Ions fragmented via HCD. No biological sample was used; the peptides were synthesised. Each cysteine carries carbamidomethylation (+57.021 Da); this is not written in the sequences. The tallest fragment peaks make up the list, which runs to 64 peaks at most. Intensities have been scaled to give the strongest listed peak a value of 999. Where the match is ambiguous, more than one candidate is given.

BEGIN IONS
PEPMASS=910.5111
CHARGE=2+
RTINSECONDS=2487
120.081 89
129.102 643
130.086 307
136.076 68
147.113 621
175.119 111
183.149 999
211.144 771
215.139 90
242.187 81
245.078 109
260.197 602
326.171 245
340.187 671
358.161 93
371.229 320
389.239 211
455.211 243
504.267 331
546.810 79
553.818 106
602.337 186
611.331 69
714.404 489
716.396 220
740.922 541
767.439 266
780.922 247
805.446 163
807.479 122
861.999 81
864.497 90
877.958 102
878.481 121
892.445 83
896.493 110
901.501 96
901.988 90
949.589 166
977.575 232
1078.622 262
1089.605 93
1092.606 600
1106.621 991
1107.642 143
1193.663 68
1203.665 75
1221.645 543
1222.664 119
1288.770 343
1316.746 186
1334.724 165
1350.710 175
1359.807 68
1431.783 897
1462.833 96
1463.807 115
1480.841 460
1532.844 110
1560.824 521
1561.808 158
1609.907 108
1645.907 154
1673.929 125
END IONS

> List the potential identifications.
PLEPTLRVAEPIDELK
ID confidence: 99%

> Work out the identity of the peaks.
129.10  y1-H2O
130.09  y1-NH3
147.11  y1
183.15  a2
211.14  b2
215.14  int. TL
242.19  y2-H2O
245.08  int. DE
260.20  y2
326.17  int. PID
340.19  b3
358.16  int. IDE
371.23  y3-H2O
389.24  y3
455.21  int. EPID
504.27  y4
553.82  b10^2
602.34  b11^2
714.40  y6
716.40  b13^2
740.92  y13^2
780.92  b14^2
805.45  y14^2
807.48  b7
862.00  y15^2
901.50  p-H2O^2
901.99  p-NH3^2
949.59  a9
977.58  b9
1078.62  a10
1089.61  b10-NH3
1106.62  b10
1203.67  b11
1288.77  a12
1316.75  b12
1431.78  b13
1462.83  y13-H2O
1463.81  y13-NH3
1480.84  y13
1560.82  b14
1645.91  a15
1673.93  b15

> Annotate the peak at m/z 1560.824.
m/z 1560.824 corresponds to b14, i.e. the first 14 residues (PLEPTLRVAEPIDE), charge 1+.

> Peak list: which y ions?
y1, y2, y3, y4, y6, y13, y14 and y15.

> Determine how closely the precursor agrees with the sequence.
-0.8 ppm, based on a calculated m/z of 910.5118.

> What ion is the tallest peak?
The peak at m/z 183.149 is a2: the first 2 residues (PL), charge 1+, minus CO.